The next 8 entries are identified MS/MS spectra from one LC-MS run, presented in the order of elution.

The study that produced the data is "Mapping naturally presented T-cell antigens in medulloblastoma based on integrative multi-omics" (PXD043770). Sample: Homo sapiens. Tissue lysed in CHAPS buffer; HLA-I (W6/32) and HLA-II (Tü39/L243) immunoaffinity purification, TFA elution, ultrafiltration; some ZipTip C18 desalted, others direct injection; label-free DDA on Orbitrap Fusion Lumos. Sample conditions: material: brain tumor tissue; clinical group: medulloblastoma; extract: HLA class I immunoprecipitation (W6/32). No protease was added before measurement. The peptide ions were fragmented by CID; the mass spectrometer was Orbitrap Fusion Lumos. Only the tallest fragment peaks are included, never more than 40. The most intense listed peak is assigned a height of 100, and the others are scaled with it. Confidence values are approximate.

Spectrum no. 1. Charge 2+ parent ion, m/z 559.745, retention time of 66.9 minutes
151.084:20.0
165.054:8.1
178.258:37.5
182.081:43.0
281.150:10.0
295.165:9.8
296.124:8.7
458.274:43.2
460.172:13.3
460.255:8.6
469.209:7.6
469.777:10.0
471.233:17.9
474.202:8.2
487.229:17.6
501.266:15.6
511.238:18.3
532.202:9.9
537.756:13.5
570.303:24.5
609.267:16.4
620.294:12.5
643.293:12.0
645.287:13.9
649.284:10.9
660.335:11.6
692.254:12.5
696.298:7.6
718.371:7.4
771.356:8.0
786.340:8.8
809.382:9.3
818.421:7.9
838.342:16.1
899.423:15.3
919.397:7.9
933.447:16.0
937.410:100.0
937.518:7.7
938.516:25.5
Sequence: FYYSGGYVY [high, 90%]
Mods: none
Formula: C57H67N9O15
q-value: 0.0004
Peak assignments:
151.084:20.0 [?]
165.054:8.1 [?]
178.258:37.5 [?]
182.081:43.0 [y_1]
281.150:10.0 [y_2]
295.165:9.8 [?]
296.124:8.7 [?]
458.274:43.2 [?]
460.172:13.3 [?]
460.255:8.6 [?]
469.209:7.6 [?]
469.777:10.0 [?]
471.233:17.9 [?]
474.202:8.2 [b_3]
487.229:17.6 [?]
501.266:15.6 [?]
511.238:18.3 [?]
532.202:9.9 [?]
537.756:13.5 [?]
570.303:24.5 [?]
609.267:16.4 [?]
620.294:12.5 [?]
643.293:12.0 [?]
645.287:13.9 [y_6]
649.284:10.9 [?]
660.335:11.6 [?]
692.254:12.5 [?]
696.298:7.6 [?]
718.371:7.4 [?]
771.356:8.0 [?]
786.340:8.8 [?]
809.382:9.3 [?]
818.421:7.9 [?]
838.342:16.1 [b_7]
899.423:15.3 [?]
919.397:7.9 [b_8-H2O]
933.447:16.0 [?]
937.410:100.0 [b_8]
937.518:7.7 [?]
938.516:25.5 [?]

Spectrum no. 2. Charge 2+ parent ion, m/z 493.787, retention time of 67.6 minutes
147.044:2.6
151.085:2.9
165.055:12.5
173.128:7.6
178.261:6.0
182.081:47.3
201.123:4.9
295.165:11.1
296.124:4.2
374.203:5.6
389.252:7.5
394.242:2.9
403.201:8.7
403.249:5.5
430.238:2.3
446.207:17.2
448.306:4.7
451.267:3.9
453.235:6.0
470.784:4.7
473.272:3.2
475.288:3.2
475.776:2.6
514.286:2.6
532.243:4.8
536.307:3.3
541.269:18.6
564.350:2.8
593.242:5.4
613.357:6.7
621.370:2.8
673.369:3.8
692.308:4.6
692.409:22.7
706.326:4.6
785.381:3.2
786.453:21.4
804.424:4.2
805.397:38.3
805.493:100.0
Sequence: SLLHLGALY [very high, 99%]
Mods: none
Formula: C47H75N11O12
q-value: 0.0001
Peak assignments:
147.044:2.6 [?]
151.085:2.9 [?]
165.055:12.5 [?]
173.128:7.6 [a_2]
178.261:6.0 [?]
182.081:47.3 [y_1]
201.123:4.9 [b_2]
295.165:11.1 [y_2]
296.124:4.2 [?]
374.203:5.6 [?]
389.252:7.5 [?]
394.242:2.9 [b_8-H2O(2+)]
403.201:8.7 [?]
403.249:5.5 [b_8(2+)]
430.238:2.3 [?]
446.207:17.2 [?]
448.306:4.7 [?]
451.267:3.9 [b_4]
453.235:6.0 [?]
470.784:4.7 [?]
473.272:3.2 [?]
475.288:3.2 [?]
475.776:2.6 [?]
514.286:2.6 [?]
532.243:4.8 [?]
536.307:3.3 [y_5]
541.269:18.6 [?]
564.350:2.8 [b_5]
593.242:5.4 [?]
613.357:6.7 [?]
621.370:2.8 [b_6]
673.369:3.8 [y_6]
692.308:4.6 [?]
692.409:22.7 [b_7]
706.326:4.6 [?]
785.381:3.2 [?]
786.453:21.4 [y_7]
804.424:4.2 [?]
805.397:38.3 [?]
805.493:100.0 [b_8]

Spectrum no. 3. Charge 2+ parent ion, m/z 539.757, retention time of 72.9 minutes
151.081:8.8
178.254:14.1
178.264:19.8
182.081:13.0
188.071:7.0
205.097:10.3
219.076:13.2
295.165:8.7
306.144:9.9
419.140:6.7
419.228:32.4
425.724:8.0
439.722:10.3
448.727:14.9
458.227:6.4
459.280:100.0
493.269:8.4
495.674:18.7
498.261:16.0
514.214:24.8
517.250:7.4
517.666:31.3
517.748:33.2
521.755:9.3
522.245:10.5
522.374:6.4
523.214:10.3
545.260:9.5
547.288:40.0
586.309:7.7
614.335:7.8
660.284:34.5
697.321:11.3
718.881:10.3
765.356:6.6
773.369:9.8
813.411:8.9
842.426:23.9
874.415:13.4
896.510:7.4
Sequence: SDSEIQLTW [very high, 99%]
Mods: none
Formula: C47H71N11O18
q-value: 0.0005
Peak assignments:
151.081:8.8 [?]
178.254:14.1 [?]
178.264:19.8 [?]
182.081:13.0 [?]
188.071:7.0 [?]
205.097:10.3 [y_1]
219.076:13.2 [?]
295.165:8.7 [?]
306.144:9.9 [y_2]
419.140:6.7 [b_4]
419.228:32.4 [y_3]
425.724:8.0 [?]
439.722:10.3 [?]
448.727:14.9 [?]
458.227:6.4 [internal-SEIQ]
459.280:100.0 [?]
493.269:8.4 [?]
495.674:18.7 [?]
498.261:16.0 [?]
514.214:24.8 [b_5-H2O]
517.250:7.4 [?]
517.666:31.3 [?]
517.748:33.2 [?]
521.755:9.3 [?]
522.245:10.5 [?]
522.374:6.4 [?]
523.214:10.3 [?]
545.260:9.5 [?]
547.288:40.0 [y_4]
586.309:7.7 [?]
614.335:7.8 [?]
660.284:34.5 [b_6]
697.321:11.3 [?]
718.881:10.3 [?]
765.356:6.6 [?]
773.369:9.8 [b_7]
813.411:8.9 [?]
842.426:23.9 [?]
874.415:13.4 [b_8]
896.510:7.4 [?]

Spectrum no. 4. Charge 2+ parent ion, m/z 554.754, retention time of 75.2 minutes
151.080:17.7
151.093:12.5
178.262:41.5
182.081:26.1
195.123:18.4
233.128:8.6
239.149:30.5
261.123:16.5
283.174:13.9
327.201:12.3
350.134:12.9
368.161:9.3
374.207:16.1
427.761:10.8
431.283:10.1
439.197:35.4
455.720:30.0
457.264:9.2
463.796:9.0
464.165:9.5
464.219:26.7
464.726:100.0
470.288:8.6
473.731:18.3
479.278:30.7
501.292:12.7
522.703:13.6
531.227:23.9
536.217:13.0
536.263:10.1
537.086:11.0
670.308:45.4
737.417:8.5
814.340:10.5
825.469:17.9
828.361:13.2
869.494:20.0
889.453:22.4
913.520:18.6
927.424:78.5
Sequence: GFYADPYLY [high, 95%]
Mods: none
Formula: C56H69N9O15
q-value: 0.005
Peak assignments:
151.080:17.7 [?]
151.093:12.5 [?]
178.262:41.5 [?]
182.081:26.1 [y_1]
195.123:18.4 [?]
233.128:8.6 [?]
239.149:30.5 [?]
261.123:16.5 [?]
283.174:13.9 [?]
327.201:12.3 [?]
350.134:12.9 [internal-YAD]
368.161:9.3 [b_3]
374.207:16.1 [internal-PYL]
427.761:10.8 [?]
431.283:10.1 [?]
439.197:35.4 [b_4]
455.720:30.0 [?]
457.264:9.2 [?]
463.796:9.0 [?]
464.165:9.5 [?]
464.219:26.7 [?]
464.726:100.0 [?]
470.288:8.6 [?]
473.731:18.3 [?]
479.278:30.7 [?]
501.292:12.7 [?]
522.703:13.6 [?]
531.227:23.9 [?]
536.217:13.0 [b_5-H2O]
536.263:10.1 [?]
537.086:11.0 [?]
670.308:45.4 [y_5]
737.417:8.5 [?]
814.340:10.5 [b_7]
825.469:17.9 [?]
828.361:13.2 [?]
869.494:20.0 [?]
889.453:22.4 [?]
913.520:18.6 [?]
927.424:78.5 [b_8]

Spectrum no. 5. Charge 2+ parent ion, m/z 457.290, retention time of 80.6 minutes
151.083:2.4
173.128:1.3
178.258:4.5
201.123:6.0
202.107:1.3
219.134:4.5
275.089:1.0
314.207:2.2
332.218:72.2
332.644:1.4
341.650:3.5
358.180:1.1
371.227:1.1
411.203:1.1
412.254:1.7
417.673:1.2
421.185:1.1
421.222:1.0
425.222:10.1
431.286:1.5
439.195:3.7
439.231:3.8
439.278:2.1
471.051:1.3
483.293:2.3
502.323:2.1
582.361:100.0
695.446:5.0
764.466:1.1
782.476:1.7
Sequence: VAIQAVLSL [very high, 99%]
Mods: none
Formula: C42H76N10O12
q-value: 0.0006
Peak assignments:
151.083:2.4 [?]
173.128:1.3 [?]
178.258:4.5 [?]
201.123:6.0 [y_2-H2O]
202.107:1.3 [?]
219.134:4.5 [y_2]
275.089:1.0 [?]
314.207:2.2 [y_3-H2O]
332.218:72.2 [y_3]
332.644:1.4 [?]
341.650:3.5 [?]
358.180:1.1 [?]
371.227:1.1 [internal-AVLS]
411.203:1.1 [?]
412.254:1.7 [b_4]
417.673:1.2 [?]
421.185:1.1 [?]
421.222:1.0 [?]
425.222:10.1 [?]
431.286:1.5 [y_4]
439.195:3.7 [?]
439.231:3.8 [?]
439.278:2.1 [?]
471.051:1.3 [?]
483.293:2.3 [b_5]
502.323:2.1 [y_5]
582.361:100.0 [b_6]
695.446:5.0 [b_7]
764.466:1.1 [b_8-H2O]
782.476:1.7 [b_8]

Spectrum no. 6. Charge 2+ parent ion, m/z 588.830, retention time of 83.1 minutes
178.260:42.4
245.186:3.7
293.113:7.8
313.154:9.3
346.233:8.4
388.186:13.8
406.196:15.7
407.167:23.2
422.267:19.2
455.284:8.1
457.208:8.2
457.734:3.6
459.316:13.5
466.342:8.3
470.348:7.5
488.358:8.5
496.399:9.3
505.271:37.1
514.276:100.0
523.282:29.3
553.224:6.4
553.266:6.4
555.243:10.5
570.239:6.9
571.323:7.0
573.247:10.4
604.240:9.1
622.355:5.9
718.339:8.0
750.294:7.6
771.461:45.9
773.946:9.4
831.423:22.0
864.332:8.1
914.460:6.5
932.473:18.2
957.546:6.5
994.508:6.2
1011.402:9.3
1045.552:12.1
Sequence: EYLPSQITIL [very high, 99%]
Mods: none
Formula: C55H89N11O17
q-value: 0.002
Peak assignments:
178.260:42.4 [?]
245.186:3.7 [y_2]
293.113:7.8 [b_2]
313.154:9.3 [?]
346.233:8.4 [y_3]
388.186:13.8 [b_3-H2O]
406.196:15.7 [b_3]
407.167:23.2 [?]
422.267:19.2 [?]
455.284:8.1 [?]
457.208:8.2 [?]
457.734:3.6 [?]
459.316:13.5 [y_4]
466.342:8.3 [?]
470.348:7.5 [?]
488.358:8.5 [?]
496.399:9.3 [?]
505.271:37.1 [?]
514.276:100.0 [?]
523.282:29.3 [?]
553.224:6.4 [?]
553.266:6.4 [?]
555.243:10.5 [?]
570.239:6.9 [?]
571.323:7.0 [?]
573.247:10.4 [?]
604.240:9.1 [?]
622.355:5.9 [?]
718.339:8.0 [b_6]
750.294:7.6 [?]
771.461:45.9 [y_7]
773.946:9.4 [?]
831.423:22.0 [b_7]
864.332:8.1 [?]
914.460:6.5 [b_8-H2O]
932.473:18.2 [b_8]
957.546:6.5 [?]
994.508:6.2 [?]
1011.402:9.3 [?]
1045.552:12.1 [b_9]

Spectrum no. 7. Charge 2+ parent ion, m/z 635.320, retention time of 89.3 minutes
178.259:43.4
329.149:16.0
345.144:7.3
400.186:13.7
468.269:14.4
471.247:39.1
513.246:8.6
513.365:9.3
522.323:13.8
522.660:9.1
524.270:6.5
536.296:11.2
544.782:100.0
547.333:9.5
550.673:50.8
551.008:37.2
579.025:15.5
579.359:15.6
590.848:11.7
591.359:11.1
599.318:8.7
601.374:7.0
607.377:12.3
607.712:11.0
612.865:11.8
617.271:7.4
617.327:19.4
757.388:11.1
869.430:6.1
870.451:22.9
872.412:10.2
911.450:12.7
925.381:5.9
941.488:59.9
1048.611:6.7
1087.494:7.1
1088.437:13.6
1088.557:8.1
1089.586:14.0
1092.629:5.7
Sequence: HFEVPFIAFY [high, 90%]
Mods: none
Formula: C66H84N12O14
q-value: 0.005
Peak assignments:
178.259:43.4 [?]
329.149:16.0 [y_2]
345.144:7.3 [?]
400.186:13.7 [y_3]
468.269:14.4 [?]
471.247:39.1 [b_8(2+)]
513.246:8.6 [b_4]
513.365:9.3 [?]
522.323:13.8 [?]
522.660:9.1 [?]
524.270:6.5 [?]
536.296:11.2 [?]
544.782:100.0 [b_9(2+)]
547.333:9.5 [?]
550.673:50.8 [?]
551.008:37.2 [?]
579.025:15.5 [?]
579.359:15.6 [?]
590.848:11.7 [?]
591.359:11.1 [?]
599.318:8.7 [?]
601.374:7.0 [?]
607.377:12.3 [?]
607.712:11.0 [?]
612.865:11.8 [?]
617.271:7.4 [?]
617.327:19.4 [?]
757.388:11.1 [y_6]
869.430:6.1 [?]
870.451:22.9 [b_7]
872.412:10.2 [?]
911.450:12.7 [?]
925.381:5.9 [?]
941.488:59.9 [b_8]
1048.611:6.7 [?]
1087.494:7.1 [?]
1088.437:13.6 [?]
1088.557:8.1 [b_9]
1089.586:14.0 [?]
1092.629:5.7 [?]

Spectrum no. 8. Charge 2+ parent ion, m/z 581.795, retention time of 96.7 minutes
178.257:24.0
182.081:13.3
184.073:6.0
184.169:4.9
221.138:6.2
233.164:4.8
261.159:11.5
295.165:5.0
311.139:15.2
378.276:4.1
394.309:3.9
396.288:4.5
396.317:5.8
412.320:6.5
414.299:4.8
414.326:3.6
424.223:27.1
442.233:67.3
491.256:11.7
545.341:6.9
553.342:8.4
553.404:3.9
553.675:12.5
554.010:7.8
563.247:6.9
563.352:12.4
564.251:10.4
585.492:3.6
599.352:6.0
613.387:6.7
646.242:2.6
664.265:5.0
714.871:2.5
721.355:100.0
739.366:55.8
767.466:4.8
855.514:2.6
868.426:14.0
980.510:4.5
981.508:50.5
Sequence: YFLPAEFLY [very high, 99%]
Mods: none
Formula: C61H79N9O14
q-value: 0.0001
Peak assignments:
178.257:24.0 [?]
182.081:13.3 [y_1]
184.073:6.0 [?]
184.169:4.9 [?]
221.138:6.2 [?]
233.164:4.8 [internal-FL-CO]
261.159:11.5 [internal-FL]
295.165:5.0 [y_2]
311.139:15.2 [b_2]
378.276:4.1 [?]
394.309:3.9 [?]
396.288:4.5 [?]
396.317:5.8 [?]
412.320:6.5 [?]
414.299:4.8 [?]
414.326:3.6 [?]
424.223:27.1 [b_3]
442.233:67.3 [y_3]
491.256:11.7 [?]
545.341:6.9 [?]
553.342:8.4 [?]
553.404:3.9 [?]
553.675:12.5 [?]
554.010:7.8 [?]
563.247:6.9 [?]
563.352:12.4 [?]
564.251:10.4 [?]
585.492:3.6 [?]
599.352:6.0 [?]
613.387:6.7 [?]
646.242:2.6 [?]
664.265:5.0 [?]
714.871:2.5 [?]
721.355:100.0 [b_6]
739.366:55.8 [y_6]
767.466:4.8 [?]
855.514:2.6 [?]
868.426:14.0 [b_7]
980.510:4.5 [?]
981.508:50.5 [b_8]